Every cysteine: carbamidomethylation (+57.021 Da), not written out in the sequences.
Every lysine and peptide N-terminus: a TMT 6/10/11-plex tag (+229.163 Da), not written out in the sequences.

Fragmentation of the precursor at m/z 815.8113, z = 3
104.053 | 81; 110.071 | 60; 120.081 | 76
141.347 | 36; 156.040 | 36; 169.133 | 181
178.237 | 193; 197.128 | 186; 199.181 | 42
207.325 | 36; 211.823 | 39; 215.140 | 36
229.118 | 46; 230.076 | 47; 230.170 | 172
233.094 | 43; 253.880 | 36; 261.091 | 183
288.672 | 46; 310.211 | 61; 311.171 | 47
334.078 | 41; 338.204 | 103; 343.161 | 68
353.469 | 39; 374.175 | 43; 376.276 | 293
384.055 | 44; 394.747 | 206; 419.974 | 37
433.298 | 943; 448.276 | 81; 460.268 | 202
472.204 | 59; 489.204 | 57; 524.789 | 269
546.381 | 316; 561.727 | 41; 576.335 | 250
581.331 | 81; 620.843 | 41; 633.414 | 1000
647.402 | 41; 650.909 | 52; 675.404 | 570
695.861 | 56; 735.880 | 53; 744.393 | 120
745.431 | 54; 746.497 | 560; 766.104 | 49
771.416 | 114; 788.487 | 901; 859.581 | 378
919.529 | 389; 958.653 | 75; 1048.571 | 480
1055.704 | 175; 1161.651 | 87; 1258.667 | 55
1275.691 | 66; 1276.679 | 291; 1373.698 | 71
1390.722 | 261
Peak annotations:
104.053  Imm-M
120.081  Imm-F
169.133  internal PV-CO
197.128  internal PV
229.118  internal LD
230.076  internal DN
230.170  whole tag
233.094  internal ME-CO
261.091  internal ME
310.211  internal PVL
311.171  internal NPV
343.161  internal LDN
374.175  internal LME
376.276  y1
433.298  y2
448.276  b2
472.204  internal ELDN
489.204  internal MELD
546.381  y3
576.335  b3
633.414  y4
675.404  b4
746.497  y5
788.487  b5
859.581  y6
919.529  b6
958.653  y7
1048.571  b7
1055.704  y8
1161.651  b8
1258.667  b9-H2O
1276.679  b9
1373.698  b10-NH3
1390.722  b10
Peptide call: AFQVLMELDNPVLISLGK
Confidence: confident
PTMs: only the fixed ones | Chemical formula: C107[13C]8H191N23[15N]2O30S | Matched intensity: 79% | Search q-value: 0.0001 | Observed mass: 2444.412 Da | Residues the ladder does not order: A1-F2

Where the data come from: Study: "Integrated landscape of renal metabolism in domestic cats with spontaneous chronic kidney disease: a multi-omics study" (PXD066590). Biological source: Felis catus. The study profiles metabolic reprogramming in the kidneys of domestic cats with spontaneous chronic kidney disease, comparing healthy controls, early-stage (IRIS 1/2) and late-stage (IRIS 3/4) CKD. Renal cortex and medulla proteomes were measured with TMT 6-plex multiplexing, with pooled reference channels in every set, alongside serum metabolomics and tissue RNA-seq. Cleavage enzyme: trypsin. For these measurements the instrument was Orbitrap Fusion Lumos.